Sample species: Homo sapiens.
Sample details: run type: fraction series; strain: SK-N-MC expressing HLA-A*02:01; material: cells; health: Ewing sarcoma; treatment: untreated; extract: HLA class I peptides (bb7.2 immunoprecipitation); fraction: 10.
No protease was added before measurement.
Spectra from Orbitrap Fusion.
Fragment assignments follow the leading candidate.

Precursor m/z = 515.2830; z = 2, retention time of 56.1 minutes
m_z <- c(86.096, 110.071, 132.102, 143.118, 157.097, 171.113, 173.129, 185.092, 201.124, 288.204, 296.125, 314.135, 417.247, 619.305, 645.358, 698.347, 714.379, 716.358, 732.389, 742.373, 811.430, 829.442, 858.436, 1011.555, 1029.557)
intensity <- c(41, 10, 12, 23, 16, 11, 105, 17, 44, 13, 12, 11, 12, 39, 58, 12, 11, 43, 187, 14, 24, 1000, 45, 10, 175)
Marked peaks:
L/I immonium 86.096
y1 132.102
internal PS-CO 157.097
a2 173.129
internal PS 185.092
b2 201.124
y2 288.204
internal PSE-H2O 296.125
internal PSE 314.135
y3 417.247
y5 645.358
internal PSEVER 698.347
y6-H2O 714.379
y6 732.389
y7-H2O 811.430
y7 829.442
precursor 1029.557
Rank 1: SLPSEVERL
Est. probability: 0.99
Modified residues: none
Formula: C44H76N12O16
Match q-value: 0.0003
Source protein: Centromere-associated protein E (CENPE, Q02224)
Organism: Homo sapiens